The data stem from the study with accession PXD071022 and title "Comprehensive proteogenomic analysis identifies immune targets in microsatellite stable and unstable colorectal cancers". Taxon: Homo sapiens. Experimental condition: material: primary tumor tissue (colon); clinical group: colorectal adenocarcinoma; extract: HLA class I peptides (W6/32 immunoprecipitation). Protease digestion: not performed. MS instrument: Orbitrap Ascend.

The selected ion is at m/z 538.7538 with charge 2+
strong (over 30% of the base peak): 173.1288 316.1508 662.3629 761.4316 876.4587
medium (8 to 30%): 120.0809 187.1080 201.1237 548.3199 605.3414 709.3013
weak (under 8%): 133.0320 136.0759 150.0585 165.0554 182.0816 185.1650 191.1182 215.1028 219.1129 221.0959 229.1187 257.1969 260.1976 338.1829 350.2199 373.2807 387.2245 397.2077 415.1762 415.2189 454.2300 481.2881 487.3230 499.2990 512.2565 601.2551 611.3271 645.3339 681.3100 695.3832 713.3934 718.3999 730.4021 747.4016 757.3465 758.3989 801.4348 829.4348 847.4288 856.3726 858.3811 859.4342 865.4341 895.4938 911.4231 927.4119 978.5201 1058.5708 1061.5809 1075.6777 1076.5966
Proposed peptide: FATGVWHQM, 0.90
PTMs: none
Formula: C50H69N13O12S
Theoretical neutral mass: 1075.4909 Da
Error: +2.0 ppm
Source protein: Kelch domain-containing protein 10 (KLHDC10, Q6PID8)
Position in protein: 136-144
Organism: Homo sapiens
Stretches of unproven order: F1-A2, G4-V5, H7-Q8
Peak labels:
m/z 120.0809: immonium F
m/z 150.0585: y1
m/z 191.1182: a2
m/z 601.2551: y4
m/z 219.1129: b2
m/z 757.3465: y6
m/z 911.4231: y8-H2O
m/z 415.1762: y3
Another precursor seems to contribute: SLDVGGPLRY [z=2] - y1 182.0816, b2 201.1237, b3 316.1508, y2 338.1829, b4 415.2189, y4 548.3199, y5 605.3414, y6 662.3629, y7 761.4316, y8 876.4587, b9 895.4938